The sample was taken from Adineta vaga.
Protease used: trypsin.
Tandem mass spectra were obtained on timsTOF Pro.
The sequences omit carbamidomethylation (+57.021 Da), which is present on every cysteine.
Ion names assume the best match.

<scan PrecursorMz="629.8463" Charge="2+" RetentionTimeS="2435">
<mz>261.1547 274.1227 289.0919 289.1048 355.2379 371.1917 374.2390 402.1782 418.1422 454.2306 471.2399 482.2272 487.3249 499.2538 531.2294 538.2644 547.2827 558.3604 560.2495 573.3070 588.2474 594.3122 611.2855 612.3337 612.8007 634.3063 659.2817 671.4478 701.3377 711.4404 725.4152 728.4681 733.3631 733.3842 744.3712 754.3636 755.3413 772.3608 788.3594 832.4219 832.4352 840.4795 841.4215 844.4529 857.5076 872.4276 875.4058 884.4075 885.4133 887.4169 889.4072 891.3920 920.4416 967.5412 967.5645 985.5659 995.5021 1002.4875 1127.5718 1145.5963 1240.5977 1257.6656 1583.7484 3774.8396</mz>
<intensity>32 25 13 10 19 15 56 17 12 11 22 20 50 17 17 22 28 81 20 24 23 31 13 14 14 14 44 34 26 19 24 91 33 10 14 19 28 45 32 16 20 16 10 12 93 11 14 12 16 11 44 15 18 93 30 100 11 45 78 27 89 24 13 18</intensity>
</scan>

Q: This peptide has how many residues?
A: Peptide length = 11 residues.

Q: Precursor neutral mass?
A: 1257.678 Da. Working: subtract the proton mass 1.00728 from the m/z, then multiply by 2.

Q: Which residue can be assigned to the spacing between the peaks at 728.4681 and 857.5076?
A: The difference is 129.0395, which corresponds to glutamate (E), residue mass 129.0426.

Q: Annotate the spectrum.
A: 261.1547 is y2, 274.1227 is b2, 371.1917 is internal-EGIA, 374.2390 is y3, 402.1782 is b3, 418.1422 is internal-CQE, 487.3249 is y4, 531.2294 is b4, 558.3604 is y5, 560.2495 is a5, 573.3070 is y10^2, 588.2474 is b5, 671.4478 is y6, 701.3377 is b6, 711.4404 is y7-NH3, 728.4681 is y7, 744.3712 is a7, 754.3636 is b7-H2O, 755.3413 is b7-NH3, 772.3608 is b7, 840.4795 is y8-NH3, 857.5076 is y8, 967.5645 is y9-H2O, 985.5659 is y9, 1127.5718 is y10-H2O, 1145.5963 is y10

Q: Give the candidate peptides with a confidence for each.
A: LCQEGIAIINK
Estimated confidence: secure, 99%

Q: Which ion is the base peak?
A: The ion y9 accounts for m/z 985.5659: the last 9 residues (QEGIAIINK), charge 1+.

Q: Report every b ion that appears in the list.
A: b2, b3, b4, b5, b6 and b7.

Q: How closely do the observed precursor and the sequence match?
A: The m/z should be 629.8448 in theory, so the error is +2.3 ppm.

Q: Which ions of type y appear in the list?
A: y2, y3, y4, y5, y6, y7, y8, y9 and y10.